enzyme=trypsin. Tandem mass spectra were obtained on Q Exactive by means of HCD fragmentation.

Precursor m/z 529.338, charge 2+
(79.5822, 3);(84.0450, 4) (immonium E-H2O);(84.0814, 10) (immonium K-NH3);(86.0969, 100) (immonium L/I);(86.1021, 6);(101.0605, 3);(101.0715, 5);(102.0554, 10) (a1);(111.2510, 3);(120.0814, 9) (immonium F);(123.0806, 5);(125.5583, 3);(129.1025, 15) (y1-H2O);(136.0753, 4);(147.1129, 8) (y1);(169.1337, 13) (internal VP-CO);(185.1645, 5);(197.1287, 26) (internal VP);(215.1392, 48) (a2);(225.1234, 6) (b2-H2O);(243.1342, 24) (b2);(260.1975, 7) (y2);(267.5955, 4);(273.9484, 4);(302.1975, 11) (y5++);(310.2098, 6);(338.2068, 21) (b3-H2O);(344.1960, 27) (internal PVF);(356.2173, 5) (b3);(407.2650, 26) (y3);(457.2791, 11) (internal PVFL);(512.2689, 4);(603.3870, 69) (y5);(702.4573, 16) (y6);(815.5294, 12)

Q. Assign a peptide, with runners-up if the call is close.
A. ELLVPVFLK
Estimated probability: 0.99

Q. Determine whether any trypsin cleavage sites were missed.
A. None were missed.